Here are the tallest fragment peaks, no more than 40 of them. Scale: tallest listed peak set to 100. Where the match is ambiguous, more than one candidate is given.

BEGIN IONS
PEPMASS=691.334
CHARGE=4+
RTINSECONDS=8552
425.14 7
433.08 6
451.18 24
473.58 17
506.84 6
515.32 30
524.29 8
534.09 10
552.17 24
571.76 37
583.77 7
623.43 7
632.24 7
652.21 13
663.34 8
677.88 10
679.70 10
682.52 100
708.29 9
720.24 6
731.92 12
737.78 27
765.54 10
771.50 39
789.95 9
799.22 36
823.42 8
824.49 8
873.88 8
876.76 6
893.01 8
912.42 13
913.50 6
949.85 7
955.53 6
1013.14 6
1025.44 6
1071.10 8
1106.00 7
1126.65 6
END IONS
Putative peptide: [+304.2071]-QYANDNGVDGVWTYDDATK[+304.2071] plus a sodium ion in place of a proton (+21.982 Da), site not determined [about even]
Observed mass: 2761.307 Da
Peak annotations: [(451.18, "y1"), (552.17, "y2"), (623.43, "y3"), (799.22, "y11 2+"), (823.42, "b12 2+"), (873.88, "b13 2+"), (955.53, "b14 2+"), (1013.14, "b15 2+"), (1106.00, "b17 2+"), (789.95, "y11-H2O 2+"), (652.21, "b9 2+ or y8 2+")]

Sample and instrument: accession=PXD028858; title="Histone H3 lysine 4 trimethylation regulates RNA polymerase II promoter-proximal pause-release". The sample material stems from Mus musculus. Recorded for this sample: strain: E14 embryonic stem cells, DPY30-mAID; material: cells; extract: immunoprecipitate; mixed conditions: vehicle (DMSO) 0 h and auxin 8 h; anti-RNA polymerase II and IgG control pull-downs. The protease here was trypsin. Spectra from Orbitrap Fusion Lumos, fragmentation method CID. Low-resolution MS/MS; allow 0.5 m/z on fragment masses.